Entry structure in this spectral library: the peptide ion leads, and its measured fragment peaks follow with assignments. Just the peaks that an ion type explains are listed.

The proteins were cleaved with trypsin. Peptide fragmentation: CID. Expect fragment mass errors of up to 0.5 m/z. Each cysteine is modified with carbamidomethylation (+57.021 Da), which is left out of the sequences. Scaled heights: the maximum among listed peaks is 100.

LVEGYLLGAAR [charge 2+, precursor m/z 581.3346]
{213.12, 13} (b_2)
{374.18, 32} (y_4)
{487.25, 15} (y_5)
{571.93, 100} (parent-H2O^2+)
{600.36, 14} (y_6)
{675.31, 15} (b_6)
{763.58, 19} (y_7)
{788.39, 22} (b_7)
{820.50, 33} (y_8)
{949.51, 61} (y_9)
{950.49, 28} (y_9 isotope)
ID confidence: firm

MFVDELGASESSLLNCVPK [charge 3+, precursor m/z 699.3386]
{244.11, 14} (y_2)
{343.14, 6} (y_3)
{503.31, 6} (y_4)
{583.65, 6} (b_11^2+)
{617.19, 28} (y_5)
{672.53, 14} (y_13-H2O^2+)
{674.95, 34} (b_13-H2O^2+)
{680.95, 100} (y_13^2+)
{684.03, 9} (b_13^2+)
{730.33, 26} (y_6)
{731.26, 13} (y_6 isotope)
{735.26, 6} (b_6)
{740.52, 12} (b_14^2+)
{863.39, 11} (b_8)
{868.54, 5} (b_16-H2O^2+)
{909.60, 12} (y_17^2+)
{927.18, 21} (b_17^2+)
{975.62, 7} (b_18^2+)
{1235.41, 7} (b_12-H2O)
{1366.60, 5} (b_13)
ID confidence: firm

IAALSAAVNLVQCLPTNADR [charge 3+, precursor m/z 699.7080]
{337.27, 9} (y_6^2+)
{512.25, 13} (b_11^2+)
{576.24, 10} (y_5)
{598.33, 9} (b_7)
{656.34, 46} (b_13^2+)
{673.29, 100} (y_6)
{674.25, 24} (y_6 isotope)
{713.01, 11} (b_14^2+)
{750.61, 13} (y_13^2+)
{786.50, 17} (y_7)
{811.57, 11} (b_9)
{821.47, 10} (y_15^2+)
{924.42, 11} (b_10)
{946.36, 12} (y_8)
{947.45, 8} (y_8 isotope)
{1023.53, 12} (b_11)
{1024.49, 7} (b_11 isotope)
{1074.43, 10} (y_9)
ID confidence: firm